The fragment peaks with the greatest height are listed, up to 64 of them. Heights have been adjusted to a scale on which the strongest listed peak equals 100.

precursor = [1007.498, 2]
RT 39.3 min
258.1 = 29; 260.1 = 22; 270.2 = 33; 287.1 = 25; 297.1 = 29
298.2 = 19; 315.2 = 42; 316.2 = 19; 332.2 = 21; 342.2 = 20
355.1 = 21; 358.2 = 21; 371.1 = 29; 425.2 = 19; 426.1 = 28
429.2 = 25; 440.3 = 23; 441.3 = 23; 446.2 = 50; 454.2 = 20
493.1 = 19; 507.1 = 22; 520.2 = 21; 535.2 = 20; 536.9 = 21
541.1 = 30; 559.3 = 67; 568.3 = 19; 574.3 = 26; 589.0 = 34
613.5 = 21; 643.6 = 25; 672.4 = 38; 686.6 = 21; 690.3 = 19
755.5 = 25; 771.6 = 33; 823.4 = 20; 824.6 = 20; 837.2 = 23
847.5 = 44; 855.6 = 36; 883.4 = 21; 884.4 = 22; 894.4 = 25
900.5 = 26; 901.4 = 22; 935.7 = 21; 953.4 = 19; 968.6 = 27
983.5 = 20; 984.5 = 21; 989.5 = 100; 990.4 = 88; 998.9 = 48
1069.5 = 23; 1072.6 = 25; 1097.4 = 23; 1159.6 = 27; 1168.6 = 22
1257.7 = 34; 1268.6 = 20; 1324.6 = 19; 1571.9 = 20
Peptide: QWQENADEIEVLLNQGK
Certainty: almost certain
Modifications: none
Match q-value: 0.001
Annotation:
y3 332.2
y4 446.2
y5 559.3
y6 672.4
y7 771.6
y8 900.5
y11 1257.7
y14 1571.9
b2 315.2
y4-NH3 429.2
b2-H2O 297.1
b3-H2O 425.2
b3-NH3 426.1
b8-H2O 983.5
b9-NH3 1097.4
b11-H2O 1324.6
a2 287.1
p-H2O++ 998.9

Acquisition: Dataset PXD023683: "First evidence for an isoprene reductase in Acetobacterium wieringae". Recorded for this sample: organism: enrichment culture (Acetobacterium wieringae and Comamonas sp.); material: cells; medium: H2/bicarbonate minimal medium; treatment: no isoprene; time: 10 days. Digested with trypsin. Tandem mass spectra were obtained on Orbitrap Fusion Lumos by means of HCD fragmentation. Fragments were measured at unit resolution, so match them within 0.5 m/z.